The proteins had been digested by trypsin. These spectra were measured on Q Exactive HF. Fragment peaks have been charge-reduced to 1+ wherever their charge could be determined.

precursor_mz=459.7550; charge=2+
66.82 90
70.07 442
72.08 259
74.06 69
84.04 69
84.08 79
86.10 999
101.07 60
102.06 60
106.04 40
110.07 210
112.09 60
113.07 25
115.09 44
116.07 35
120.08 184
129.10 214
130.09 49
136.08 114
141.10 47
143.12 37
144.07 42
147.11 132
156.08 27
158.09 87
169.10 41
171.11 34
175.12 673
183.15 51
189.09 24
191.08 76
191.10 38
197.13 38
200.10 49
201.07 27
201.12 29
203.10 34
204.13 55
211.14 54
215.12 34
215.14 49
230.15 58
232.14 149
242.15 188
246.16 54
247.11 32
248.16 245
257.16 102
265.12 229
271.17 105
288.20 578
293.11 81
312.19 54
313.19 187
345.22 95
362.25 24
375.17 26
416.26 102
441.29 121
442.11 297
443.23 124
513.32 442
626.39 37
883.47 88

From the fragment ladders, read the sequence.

For precursor m/z 459.7550 and charge 2+: neutral mass 917.495 Da.

We read the y series from the C-terminus, starting from water plus a proton (19.018):
y1 175.12: +156.10 = R
y2 246.16: +71.04 = A
y3 345.22: +99.06 = V
y4 416.26: +71.04 = A
y5 513.32: +97.06 = P
Step from the last y ion to MH+: 405.18 = an unresolved gap

Result: {405.18}PAVAR, incomplete where a mass is shown.

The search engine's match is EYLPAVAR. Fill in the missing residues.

- EYL: calculated 405.190, observed 405.18
The whole peptide comes to 917.497 Da, against 917.495 measured.

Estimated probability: 99%
Ion assignments: 175.12 [y1]; 246.16 [y2]; 345.22 [y3]; 416.26 [y4]; 513.32 [y5]; 257.16 [y5++]; 293.11 [b2]; 158.09 [y1-NH3]; 102.06 [a1]; 265.12 [a2]; 141.10 [internal-PA-CO]; 143.12 [internal-AV-CO]; 169.10 [internal-PA]; 171.11 [internal-AV]; 183.15 [internal-LP-CO]; 211.14 [internal-LP]; 242.15 [internal-AVA]; 70.07 [Imm-P]; 72.08 [Imm-V]; 84.04 [Imm-E-H2O]; 86.10 [Imm-L/I]; 112.09 [Imm-R-NH3]; 136.08 [Imm-Y]